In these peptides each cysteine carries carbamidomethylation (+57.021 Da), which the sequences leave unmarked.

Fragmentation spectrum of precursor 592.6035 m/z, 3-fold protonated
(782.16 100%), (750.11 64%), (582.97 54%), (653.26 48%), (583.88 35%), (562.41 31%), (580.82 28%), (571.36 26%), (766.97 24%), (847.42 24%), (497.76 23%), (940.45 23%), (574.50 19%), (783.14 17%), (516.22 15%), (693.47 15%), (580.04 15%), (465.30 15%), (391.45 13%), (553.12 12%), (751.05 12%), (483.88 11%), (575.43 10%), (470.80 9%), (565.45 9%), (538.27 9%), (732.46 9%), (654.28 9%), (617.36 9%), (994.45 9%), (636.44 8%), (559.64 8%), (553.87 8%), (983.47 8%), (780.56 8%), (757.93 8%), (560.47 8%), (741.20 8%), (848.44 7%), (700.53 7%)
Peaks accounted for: 465.30 y7^2 | 497.76 b8^2 | 516.22 b4 | 538.27 y4 | 562.41 b9^2 | 617.36 b5 | 653.26 y5 | 654.28 y5 iso1 | 693.47 b11^2 | 732.46 b6 | 757.93 b12-H2O^2 | 766.97 b12^2 | 782.16 y6 | 783.14 y6 iso1 | 847.42 b7 | 848.44 b7 iso1 | 994.45 b8
Best candidate: RVFITDDFEDM[Oxidation]M[Oxidation]PK (prob. 99%)
Modifications: oxidation on M11 and oxidation on M12 | Theoretical neutral mass: 1774.7906 Da | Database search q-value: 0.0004 | Neutral mass: 1774.789 Da

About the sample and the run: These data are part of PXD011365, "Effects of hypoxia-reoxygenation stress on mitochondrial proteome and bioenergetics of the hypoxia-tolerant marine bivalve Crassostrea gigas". The sample was sourced from Magallana gigas. The protein sample was treated with trypsin for digestion. The fragment scans are low resolution (about ±0.5 m/z).